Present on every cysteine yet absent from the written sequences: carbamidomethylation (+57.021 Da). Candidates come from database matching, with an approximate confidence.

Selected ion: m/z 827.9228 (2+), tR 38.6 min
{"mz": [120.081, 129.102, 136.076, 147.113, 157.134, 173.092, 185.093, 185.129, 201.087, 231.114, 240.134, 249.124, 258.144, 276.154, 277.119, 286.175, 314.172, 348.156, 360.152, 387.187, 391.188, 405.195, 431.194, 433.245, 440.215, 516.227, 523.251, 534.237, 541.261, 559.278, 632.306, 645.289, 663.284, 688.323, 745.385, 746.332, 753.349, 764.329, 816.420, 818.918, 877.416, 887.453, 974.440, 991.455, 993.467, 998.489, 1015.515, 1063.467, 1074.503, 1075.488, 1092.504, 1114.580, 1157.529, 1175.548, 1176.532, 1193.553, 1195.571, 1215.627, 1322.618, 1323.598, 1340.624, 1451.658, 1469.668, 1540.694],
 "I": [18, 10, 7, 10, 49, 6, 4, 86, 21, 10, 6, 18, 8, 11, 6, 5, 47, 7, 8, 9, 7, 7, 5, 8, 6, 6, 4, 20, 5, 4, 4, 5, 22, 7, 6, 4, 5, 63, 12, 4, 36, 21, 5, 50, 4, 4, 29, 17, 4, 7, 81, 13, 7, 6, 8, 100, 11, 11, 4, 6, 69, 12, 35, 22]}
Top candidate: (-17.03)-QKAETVQAALEEAQR, probable
Theoretical neutral mass: 1653.8322 Da; Mass error: -0.7 ppm; Intensity explained: 11%; Backbone bonds with an ion: 8 of 14; Source protein: Laminin subunit beta-2 (LAMB2, P55268); Taxon: Homo sapiens; Measured neutral mass: 1653.831 Da; Order not fixed by the main ion series: Q1-K2, A3-E4, E11-R15
Fragment annotation:
632.306 y5
745.385 y6
816.420 y7
887.453 y8
1015.515 y9
1114.580 y10
1215.627 y11
240.134 b2
440.215 b4
541.261 b5
998.489 y9-NH3
523.251 b5-H2O
818.918 precursor-H2O 2+
Looks chimeric with: IAEFTTNLTEEEEK [z=2] - y1 147.113, b2 185.129, y2 276.154, b3 314.172, y3 405.195, y4 534.237, y5 663.284, y6 764.329, y7 877.416, y8 991.455, y9 1092.504, y10 1193.553, y11 1340.624, y12 1469.668, y13 1540.694

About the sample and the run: The sample is from Homo sapiens. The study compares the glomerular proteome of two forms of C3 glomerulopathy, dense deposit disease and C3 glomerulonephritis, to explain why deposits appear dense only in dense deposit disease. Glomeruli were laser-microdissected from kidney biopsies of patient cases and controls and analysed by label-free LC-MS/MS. Experimental condition: material: laser-microdissected glomeruli (FFPE kidney biopsy). Digestion was done with trypsin.